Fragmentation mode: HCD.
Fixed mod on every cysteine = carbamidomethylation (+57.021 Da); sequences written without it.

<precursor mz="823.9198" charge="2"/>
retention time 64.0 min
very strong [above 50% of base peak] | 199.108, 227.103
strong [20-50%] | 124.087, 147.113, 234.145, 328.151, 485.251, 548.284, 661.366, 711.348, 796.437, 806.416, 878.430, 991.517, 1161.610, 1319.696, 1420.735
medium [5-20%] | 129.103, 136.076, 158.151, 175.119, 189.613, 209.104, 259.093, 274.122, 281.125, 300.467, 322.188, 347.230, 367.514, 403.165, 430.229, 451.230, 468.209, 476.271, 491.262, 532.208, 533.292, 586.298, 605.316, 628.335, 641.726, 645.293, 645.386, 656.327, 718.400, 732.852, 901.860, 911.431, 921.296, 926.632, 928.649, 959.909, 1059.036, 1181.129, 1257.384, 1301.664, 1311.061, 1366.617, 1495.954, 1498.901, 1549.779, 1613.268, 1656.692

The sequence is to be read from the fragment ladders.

Precursor at m/z 823.9198 and 2+, hence neutral mass 1645.825 Da.

We read the y series from the C-terminus, starting from water plus a proton (19.018):
y1 147.113: +128.095 = K
y2 234.145: +87.032 = S
y3 347.230: +113.085 = L/I
y4 476.271: +129.041 = E
y5 605.316: +129.045 = E
y6 718.400: +113.084 = L/I
y7 878.430: +160.030 = C(+57.02)
y8 991.517: +113.087 = L/I
y? 1319.696: +328.179 = an open gap
y? 1420.735: +101.039 = T
y? 1549.779: +129.044 = E
Intact peptide (MH+) less the final y ion: 97.05 = P

b series (read from the N-terminus; start 1.007, a proton):
b2 227.103: +226.096 = a gap, perhaps E + P
b3 328.151: +101.048 = T
b? 656.327: +328.176 = an open gap

The steps fix PET[328.176]LCLEELSK, where a mass stands for residues that they leave open. Each L may be isoleucine.

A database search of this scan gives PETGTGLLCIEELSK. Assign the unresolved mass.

Gap 328.176 -> GTGL (328.175)
The peptide's calculated mass is 1645.823 Da.

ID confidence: very strong, 99%
Ion assignments:
- y1-18, 129.103
- y1, 147.113
- a2, 199.108
- b2, 227.103
- y2, 234.145
- int EE, 259.093
- int LC, 274.122
- b3, 328.151
- y3, 347.230
- int CIE, 403.165
- b5-18, 468.209
- y4, 476.271
- int CIEE, 532.208
- y5, 605.316
- a7, 628.335
- b7, 656.327
- y6, 718.400
- y7, 878.430
- b9-18, 911.431
- y8, 991.517
- y12, 1319.696
- y13, 1420.735
- y14, 1549.779